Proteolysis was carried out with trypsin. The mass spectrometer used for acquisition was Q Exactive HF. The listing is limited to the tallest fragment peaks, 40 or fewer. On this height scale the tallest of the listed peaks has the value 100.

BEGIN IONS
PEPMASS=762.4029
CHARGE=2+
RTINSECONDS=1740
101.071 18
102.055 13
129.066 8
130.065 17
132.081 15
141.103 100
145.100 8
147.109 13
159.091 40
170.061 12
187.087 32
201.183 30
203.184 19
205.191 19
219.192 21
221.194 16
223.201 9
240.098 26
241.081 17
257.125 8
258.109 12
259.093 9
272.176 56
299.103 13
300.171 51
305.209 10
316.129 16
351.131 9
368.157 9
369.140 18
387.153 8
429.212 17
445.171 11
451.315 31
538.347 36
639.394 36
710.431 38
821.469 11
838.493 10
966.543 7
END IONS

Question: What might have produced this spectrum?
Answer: LWEEQQATSK(itraq8) [99%]

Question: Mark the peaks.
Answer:
a2	272.176
b2	300.171
imm. W	159.091
y4	710.431
y2	538.347
y3	639.394
y1	451.315
imm. Q	101.071
b3	429.212
imm. E	102.055
y5-NH3	821.469
WEE internal	445.171
y5	838.493
whole tag	305.209
y6	966.543